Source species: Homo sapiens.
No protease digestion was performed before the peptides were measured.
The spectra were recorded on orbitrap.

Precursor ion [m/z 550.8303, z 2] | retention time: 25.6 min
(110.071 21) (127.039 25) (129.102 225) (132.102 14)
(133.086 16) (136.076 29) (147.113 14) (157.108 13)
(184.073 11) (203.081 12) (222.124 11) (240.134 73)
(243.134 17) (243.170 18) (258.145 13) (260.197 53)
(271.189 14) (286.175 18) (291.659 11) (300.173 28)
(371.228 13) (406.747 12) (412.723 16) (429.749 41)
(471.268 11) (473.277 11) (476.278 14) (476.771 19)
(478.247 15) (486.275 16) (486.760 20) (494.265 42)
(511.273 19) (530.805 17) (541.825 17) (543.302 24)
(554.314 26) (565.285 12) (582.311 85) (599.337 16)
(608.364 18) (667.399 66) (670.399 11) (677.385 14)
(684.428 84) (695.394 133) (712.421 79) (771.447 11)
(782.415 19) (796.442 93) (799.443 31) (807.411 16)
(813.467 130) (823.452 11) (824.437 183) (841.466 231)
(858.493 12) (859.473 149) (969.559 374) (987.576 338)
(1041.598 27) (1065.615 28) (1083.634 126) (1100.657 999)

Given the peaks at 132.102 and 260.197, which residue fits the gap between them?
For a gap of 128.095, the match is lysine (K), with residue mass 128.095.

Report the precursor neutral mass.
Using (m/z − 1.00728) × 2, the mass is 1099.646 Da.

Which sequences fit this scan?
RRSQALEKL
Estimated confidence: 0.99
Alternatives: none

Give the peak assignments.
132.102: y1, 260.197: y2, 599.337: b5, 300.173: b5(2+), 712.421: b6, 841.466: b7, 969.559: b8, 243.170: y2-17, 371.228: y3-18, 511.273: b4-17, 582.311: b5-17, 291.659: b5-17(2+), 695.394: b6-17, 823.452: b7-18, 824.437: b7-17, 412.723: b7-17(2+), 476.278: b8-18(2+), 476.771: b8-17(2+), 684.428: a6, 813.467: a7, 541.825: p-18(2+), 1100.657: p

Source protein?
Protein unc-45 homolog A (UNC45A, Q9H3U1), residues 97 to 105.

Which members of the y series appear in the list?
y1 and y2.

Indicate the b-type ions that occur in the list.
b5, b6, b7 and b8.

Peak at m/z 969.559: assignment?
Ion b8 is the peak at m/z 969.559: the first 8 residues (RRSQALEK), charge 1+.